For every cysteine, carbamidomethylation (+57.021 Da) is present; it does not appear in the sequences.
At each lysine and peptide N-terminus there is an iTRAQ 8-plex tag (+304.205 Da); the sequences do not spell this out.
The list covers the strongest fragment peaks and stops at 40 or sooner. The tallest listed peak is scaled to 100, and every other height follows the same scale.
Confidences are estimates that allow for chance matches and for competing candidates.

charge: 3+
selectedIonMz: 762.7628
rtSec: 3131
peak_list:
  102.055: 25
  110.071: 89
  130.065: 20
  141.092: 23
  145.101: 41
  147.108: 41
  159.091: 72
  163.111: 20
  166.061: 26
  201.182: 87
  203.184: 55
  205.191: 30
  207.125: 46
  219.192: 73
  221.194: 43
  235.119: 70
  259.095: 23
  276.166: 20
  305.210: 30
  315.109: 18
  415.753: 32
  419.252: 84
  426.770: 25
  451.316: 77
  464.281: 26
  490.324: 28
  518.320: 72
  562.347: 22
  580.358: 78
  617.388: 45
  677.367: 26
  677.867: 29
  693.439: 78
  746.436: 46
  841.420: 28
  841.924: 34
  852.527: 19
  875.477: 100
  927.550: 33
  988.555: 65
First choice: NVVEELLSGNPHIEK (0.99)
Mods: only the fixed ones
Calculated mass: 2285.2841 Da
Precursor mass error: -7.6 ppm
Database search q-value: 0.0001
Fragment matches: 451.316 = y1, 580.358 = y2, 693.439 = y3, 415.753 = y4^2, 927.550 = y5, 464.281 = y5^2, 419.252 = b1, 518.320 = b2, 617.388 = b3, 746.436 = b4, 875.477 = b5, 988.555 = b6, 562.347 = y2-18, 490.324 = a2, 207.125 = int. PH-28, 235.119 = int. PH, 102.055 = imm E, 110.071 = imm H, 305.210 = intact tag

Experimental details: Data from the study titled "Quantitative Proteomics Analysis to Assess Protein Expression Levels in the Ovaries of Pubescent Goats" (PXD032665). In terms of species, the sample is from Capra hircus. The sample: strain: Anhui white goat; material: ovary; itraq mix: prepubertal and pubertal ovaries. Enzyme: trypsin. Note that the instrument was Q Exactive HF.